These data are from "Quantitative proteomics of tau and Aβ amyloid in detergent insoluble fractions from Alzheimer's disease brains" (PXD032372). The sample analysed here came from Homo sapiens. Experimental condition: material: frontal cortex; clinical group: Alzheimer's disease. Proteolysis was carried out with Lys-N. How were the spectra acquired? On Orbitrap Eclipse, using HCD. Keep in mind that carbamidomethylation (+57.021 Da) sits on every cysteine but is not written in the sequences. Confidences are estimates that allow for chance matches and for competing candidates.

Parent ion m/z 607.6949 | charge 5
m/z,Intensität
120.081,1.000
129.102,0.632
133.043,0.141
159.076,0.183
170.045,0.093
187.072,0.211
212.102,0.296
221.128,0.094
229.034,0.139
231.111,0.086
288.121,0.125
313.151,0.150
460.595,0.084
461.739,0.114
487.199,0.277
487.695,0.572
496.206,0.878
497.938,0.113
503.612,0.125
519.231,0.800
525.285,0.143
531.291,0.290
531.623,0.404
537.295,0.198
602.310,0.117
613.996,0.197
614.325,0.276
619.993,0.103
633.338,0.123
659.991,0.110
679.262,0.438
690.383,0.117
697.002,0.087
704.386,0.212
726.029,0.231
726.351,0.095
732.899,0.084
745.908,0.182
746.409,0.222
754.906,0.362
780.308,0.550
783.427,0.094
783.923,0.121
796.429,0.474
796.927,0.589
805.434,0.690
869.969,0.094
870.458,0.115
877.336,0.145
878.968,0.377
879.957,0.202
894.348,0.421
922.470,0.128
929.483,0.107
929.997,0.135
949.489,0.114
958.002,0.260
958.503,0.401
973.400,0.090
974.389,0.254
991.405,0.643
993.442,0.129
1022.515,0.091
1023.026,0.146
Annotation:
| m/z | ion |
|---|---|
| 519.231 | y4 |
| 679.262 | y5 +C |
| 780.308 | y6 +T |
| 894.348 | y7 +N |
| 991.405 | y8 +P |
| 496.206 | y8++ |
| 221.128 | b5++ |
| 704.386 | b15++ |
| 754.906 | b16++ +T |
| 503.612 | b16+++ |
| 805.434 | b17++ +T |
| 537.295 | b17+++ |
| 878.968 | b18++ +F |
| 929.483 | b19++ +T |
| 619.993 | b19+++ |
| 958.002 | b20++ +G |
| 1022.515 | b21++ +E |
| 877.336 | y7-NH3 |
| 973.400 | y8-H2O |
| 974.389 | y8-NH3 |
| 487.199 | y8-H2O++ |
| 487.695 | y8-NH3++ |
| 745.908 | b16-H2O++ |
| 796.429 | b17-H2O++ |
| 796.927 | b17-NH3++ |
| 869.969 | b18-H2O++ |
| 870.458 | b18-NH3++ |
| 949.489 | b20-NH3++ |
| 159.076 | internal-AS |
| 187.072 | internal-GE |
| 212.102 | internal-PN |
| 313.151 | internal-PNT |
| 120.081 | imm. F |
| 133.043 | imm. C(cam) |
| 746.409 | b16-H2O++ iso1 |
| 958.503 | b20++ iso1 |
| 1023.026 | b21++ iso1 |
Leading candidate: KASGPPKGPSRASSVTTFTGEPNTCPRCS, good
Modifications: only the fixed ones
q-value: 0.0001
Source protein: Cysteine-rich protein 2 (CRIP2, P52943)
Residues: 102-130
Order taken from the database: K1-P5, P6-V15, P26-S29